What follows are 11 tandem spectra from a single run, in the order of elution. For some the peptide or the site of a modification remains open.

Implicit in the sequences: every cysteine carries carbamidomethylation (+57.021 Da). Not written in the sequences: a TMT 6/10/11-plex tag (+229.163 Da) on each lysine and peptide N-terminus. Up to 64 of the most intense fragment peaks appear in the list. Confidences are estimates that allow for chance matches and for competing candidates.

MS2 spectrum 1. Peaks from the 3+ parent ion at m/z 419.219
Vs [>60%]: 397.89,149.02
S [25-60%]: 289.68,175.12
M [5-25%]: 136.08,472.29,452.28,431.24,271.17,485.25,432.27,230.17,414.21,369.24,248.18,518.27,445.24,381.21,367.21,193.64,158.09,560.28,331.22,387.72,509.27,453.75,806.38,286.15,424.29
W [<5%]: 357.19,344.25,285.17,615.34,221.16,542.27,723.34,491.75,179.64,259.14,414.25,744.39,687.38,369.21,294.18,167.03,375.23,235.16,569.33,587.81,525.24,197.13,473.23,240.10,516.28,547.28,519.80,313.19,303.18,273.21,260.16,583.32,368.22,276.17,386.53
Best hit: RM[Oxidation]YEQQR [0.98]
Monoisotopic mass: 1254.6342 Da
Source protein: Charged multivesicular body protein 5 (CHMP5, Q9NZZ3)
Fragment annotation: [(175.12, "y1"), (303.18, "y2"), (431.24, "y3"), (560.28, "y4"), (723.34, "y5"), (193.64, "b1++"), (158.09, "y1-NH3"), (285.17, "y2-H2O"), (286.15, "y2-NH3"), (414.21, "y3-NH3"), (542.27, "y4-H2O"), (806.38, "y6-CH4SO"), (516.28, "b2-NH3"), (397.89, "precursor-CH4SO+++"), (136.08, "imm(Y)"), (230.17, "intact tag")]

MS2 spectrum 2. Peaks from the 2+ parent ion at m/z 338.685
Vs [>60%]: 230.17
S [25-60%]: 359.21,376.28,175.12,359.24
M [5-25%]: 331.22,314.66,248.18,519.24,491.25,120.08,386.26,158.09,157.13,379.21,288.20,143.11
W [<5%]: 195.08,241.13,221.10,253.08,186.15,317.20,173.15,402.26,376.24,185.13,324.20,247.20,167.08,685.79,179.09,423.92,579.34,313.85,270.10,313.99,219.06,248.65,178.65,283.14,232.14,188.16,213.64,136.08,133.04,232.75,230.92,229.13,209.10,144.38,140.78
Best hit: none found

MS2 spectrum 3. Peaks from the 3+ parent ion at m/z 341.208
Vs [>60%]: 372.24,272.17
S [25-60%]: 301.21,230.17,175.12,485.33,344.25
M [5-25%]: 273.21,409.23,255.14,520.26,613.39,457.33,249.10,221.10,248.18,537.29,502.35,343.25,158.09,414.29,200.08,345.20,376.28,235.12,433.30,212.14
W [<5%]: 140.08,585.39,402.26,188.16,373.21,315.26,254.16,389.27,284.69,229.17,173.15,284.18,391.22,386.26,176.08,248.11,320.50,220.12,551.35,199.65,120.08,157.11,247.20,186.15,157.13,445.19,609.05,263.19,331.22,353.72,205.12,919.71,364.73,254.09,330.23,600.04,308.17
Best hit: no reliable match

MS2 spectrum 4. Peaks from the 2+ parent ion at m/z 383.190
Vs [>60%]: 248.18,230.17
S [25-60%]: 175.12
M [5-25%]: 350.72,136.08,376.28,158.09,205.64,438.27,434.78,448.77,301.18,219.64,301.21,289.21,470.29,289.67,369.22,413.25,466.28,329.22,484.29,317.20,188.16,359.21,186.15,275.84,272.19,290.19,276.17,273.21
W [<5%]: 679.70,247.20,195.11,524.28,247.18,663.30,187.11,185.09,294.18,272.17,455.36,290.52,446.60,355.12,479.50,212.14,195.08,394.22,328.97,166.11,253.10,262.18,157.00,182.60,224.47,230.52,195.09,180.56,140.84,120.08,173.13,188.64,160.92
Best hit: unidentified

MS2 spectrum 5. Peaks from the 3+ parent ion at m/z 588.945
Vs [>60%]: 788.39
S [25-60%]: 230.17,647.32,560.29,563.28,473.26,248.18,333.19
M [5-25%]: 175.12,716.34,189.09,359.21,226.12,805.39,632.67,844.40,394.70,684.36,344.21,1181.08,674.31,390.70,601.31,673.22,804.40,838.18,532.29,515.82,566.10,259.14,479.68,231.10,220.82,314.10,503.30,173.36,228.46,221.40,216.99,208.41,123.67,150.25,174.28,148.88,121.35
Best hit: ENSSSQDPQTEGTR [0.95]
Monoisotopic mass: 1763.8125 Da
Source protein: Poliovirus receptor (PVR, P15151)
Fragment annotation: [(175.12, "y1"), (333.19, "y3"), (563.28, "y5"), (788.39, "y7"), (394.70, "y7++"), (359.21, "b1"), (473.26, "b2"), (560.29, "b3"), (647.32, "b4"), (259.14, "y2-NH3"), (674.31, "y6-NH3"), (716.34, "b5-H2O"), (844.40, "b6-H2O"), (532.29, "a3"), (226.12, "internal-PQ"), (231.10, "internal-TE"), (230.17, "intact tag")]

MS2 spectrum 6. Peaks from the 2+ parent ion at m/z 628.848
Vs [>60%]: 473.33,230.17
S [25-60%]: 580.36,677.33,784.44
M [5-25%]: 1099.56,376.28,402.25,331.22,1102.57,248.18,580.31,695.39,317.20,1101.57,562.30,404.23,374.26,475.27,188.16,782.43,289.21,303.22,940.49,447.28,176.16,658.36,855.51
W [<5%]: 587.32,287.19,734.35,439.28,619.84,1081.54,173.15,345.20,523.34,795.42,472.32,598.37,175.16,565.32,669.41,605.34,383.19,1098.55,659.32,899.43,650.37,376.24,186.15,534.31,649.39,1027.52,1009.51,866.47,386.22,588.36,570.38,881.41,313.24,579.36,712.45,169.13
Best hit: unidentified

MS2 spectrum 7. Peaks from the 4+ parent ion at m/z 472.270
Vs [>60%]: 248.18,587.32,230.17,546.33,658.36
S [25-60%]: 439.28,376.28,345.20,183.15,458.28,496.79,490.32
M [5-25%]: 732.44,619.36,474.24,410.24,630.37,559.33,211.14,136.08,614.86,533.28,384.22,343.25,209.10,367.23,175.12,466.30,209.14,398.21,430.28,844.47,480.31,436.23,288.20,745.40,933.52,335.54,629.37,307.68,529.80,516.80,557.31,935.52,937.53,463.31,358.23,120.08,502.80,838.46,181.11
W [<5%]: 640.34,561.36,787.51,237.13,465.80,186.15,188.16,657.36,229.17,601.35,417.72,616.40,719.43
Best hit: no peptide assigned

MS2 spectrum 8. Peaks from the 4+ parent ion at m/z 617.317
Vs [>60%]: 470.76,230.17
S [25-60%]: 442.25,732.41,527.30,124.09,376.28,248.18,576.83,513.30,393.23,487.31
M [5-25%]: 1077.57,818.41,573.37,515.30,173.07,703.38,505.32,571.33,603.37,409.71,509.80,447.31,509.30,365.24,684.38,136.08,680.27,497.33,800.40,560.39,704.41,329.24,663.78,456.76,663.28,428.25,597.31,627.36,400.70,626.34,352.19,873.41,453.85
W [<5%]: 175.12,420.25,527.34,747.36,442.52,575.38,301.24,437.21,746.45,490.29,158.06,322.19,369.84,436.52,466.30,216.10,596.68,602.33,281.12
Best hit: no confident match

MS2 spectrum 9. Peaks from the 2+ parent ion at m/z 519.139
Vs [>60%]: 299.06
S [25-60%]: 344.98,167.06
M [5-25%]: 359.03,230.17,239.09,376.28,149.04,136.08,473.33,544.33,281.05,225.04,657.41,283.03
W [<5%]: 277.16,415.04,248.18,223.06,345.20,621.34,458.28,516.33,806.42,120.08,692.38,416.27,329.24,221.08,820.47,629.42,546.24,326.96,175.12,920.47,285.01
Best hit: none found

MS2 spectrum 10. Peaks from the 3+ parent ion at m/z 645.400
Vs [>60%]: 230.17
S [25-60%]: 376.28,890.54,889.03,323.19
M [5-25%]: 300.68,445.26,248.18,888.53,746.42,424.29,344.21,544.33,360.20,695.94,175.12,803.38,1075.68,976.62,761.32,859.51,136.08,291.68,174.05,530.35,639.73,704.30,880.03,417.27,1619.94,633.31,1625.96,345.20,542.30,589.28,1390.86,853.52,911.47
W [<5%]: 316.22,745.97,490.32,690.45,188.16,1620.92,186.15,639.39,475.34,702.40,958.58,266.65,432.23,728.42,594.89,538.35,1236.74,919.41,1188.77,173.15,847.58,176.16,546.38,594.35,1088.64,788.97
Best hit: not identified

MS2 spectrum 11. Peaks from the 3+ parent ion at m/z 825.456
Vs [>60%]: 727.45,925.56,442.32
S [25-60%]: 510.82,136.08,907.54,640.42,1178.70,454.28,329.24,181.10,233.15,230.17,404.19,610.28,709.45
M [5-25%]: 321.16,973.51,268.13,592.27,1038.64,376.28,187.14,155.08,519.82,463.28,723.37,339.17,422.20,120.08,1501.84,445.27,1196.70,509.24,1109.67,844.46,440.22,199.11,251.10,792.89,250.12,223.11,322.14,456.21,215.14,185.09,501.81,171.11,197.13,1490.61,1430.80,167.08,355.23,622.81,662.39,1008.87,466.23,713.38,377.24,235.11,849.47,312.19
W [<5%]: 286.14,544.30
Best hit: VLPTSPTLASYAAPGPSTSTITI [0.99]
Monoisotopic mass: 2473.3519 Da
Source protein: RAB6A-GEF complex partner protein 2 (RGP1, Q92546)
Fragment annotation: [(233.15, "y2"), (973.51, "y10"), (329.24, "b1"), (442.32, "b2"), (640.42, "b4"), (727.45, "b5"), (925.56, "b7"), (1038.64, "b8"), (1109.67, "b9"), (1196.70, "b10"), (1430.80, "b12"), (1501.84, "b13"), (215.14, "y2-H2O"), (709.45, "b5-H2O"), (907.54, "b7-H2O"), (1178.70, "b10-H2O"), (155.08, "internal-PG"), (167.08, "internal-SP-H2O"), (171.11, "internal-PT-CO"), (181.10, "internal-PT-H2O"), (185.09, "internal-SP"), (199.11, "internal-PT"), (223.11, "internal-SY-CO"), (235.11, "internal-YA"), (251.10, "internal-SY"), (268.13, "internal-PTS-H2O"), (286.14, "internal-PTS"), (312.19, "internal-LPT"), (322.14, "internal-ASY"), (339.17, "internal-PGPS"), (440.22, "internal-PGPST"), (136.08, "imm(Y)"), (230.17, "intact tag")]

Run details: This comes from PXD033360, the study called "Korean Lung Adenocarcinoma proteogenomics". This one is from Homo sapiens. The sample: material: lung tissue; clinical group: never-smoker lung adenocarcinoma without EGFR or ALK alteration; extract: tryptic peptides, high-pH reversed-phase fraction, global proteome; fraction: 15. Digestion enzyme: trypsin. MS/MS on Q Exactive, fragmentation by HCD.